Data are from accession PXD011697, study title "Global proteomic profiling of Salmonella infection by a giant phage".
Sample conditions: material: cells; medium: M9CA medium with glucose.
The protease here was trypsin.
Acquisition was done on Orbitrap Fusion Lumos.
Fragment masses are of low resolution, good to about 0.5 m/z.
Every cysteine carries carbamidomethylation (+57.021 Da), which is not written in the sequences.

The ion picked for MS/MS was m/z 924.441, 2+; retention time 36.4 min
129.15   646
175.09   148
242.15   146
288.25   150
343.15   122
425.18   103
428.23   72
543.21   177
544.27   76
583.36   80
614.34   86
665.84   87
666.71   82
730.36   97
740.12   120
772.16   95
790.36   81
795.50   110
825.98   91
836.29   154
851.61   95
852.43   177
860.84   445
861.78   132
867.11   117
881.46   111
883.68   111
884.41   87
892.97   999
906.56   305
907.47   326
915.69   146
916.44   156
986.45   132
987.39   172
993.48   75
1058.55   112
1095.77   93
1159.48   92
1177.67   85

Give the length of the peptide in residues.
Residues: 17.

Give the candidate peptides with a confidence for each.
{"LKGEDM[+15.9949]TAANAM[+15.9949]ASHLR": "98%"}

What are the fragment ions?
543.21 (b5), 288.25 (y2), 175.09 (y1), 242.15 (b2), 915.69 (prec-H2O++), 986.45 (y9), 425.18 (y3), 730.36 (y6), 583.36 (y5), 544.27 (b5 13C), 428.23 (b4)

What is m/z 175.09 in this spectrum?
Identity of m/z 175.09: y1 - the last residue (R), charge 1+.

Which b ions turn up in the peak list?
b2, b4 and b5.